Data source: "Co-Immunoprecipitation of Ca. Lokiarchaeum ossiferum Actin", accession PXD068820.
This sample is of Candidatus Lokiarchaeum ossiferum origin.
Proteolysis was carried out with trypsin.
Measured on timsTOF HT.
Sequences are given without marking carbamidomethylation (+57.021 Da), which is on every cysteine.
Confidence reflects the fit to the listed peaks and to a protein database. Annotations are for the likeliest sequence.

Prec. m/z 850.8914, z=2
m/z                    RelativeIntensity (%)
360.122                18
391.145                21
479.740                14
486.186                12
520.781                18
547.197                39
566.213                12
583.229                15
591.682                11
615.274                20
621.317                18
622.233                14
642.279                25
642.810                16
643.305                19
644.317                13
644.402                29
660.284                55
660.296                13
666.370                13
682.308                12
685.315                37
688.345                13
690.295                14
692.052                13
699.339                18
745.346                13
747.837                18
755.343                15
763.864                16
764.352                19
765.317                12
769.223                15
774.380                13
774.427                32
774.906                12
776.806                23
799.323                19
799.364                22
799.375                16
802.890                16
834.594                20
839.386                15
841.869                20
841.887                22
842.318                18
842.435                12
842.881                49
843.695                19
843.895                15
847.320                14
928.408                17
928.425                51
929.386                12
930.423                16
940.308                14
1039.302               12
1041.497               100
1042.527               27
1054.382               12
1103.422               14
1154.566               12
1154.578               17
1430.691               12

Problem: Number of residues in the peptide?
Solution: 15 residues long.

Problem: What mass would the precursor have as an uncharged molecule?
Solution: 1699.768 Da = 2 × (m/z − 1.00728).

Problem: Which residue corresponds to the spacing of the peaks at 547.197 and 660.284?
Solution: With a residue mass of 113.084, leucine or isoleucine (L/I) matches the gap of 113.087.

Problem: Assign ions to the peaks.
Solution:
y6	685.315
y7 +N	799.364
y8 +E	928.408
y9 +I	1041.497
y10 +I	1154.578
y12²⁺ +NE	699.339
y13²⁺ +E	763.864
b5	547.197
b6 +I	660.284
b6-H2O	642.279
b7-H2O	755.343
parent-H2O²⁺	841.887

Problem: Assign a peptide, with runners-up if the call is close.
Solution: SSENEIIENDANTHK
P(correct): 0.99

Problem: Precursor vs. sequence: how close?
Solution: The error is +2.0 ppm, given a calculated m/z of 850.8897.

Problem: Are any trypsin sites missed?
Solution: No, none.

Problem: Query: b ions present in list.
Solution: b5 and b6.

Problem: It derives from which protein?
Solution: CBM20 domain-containing protein (NEF87_002622, A0ABY6HS43), residues 168 to 182.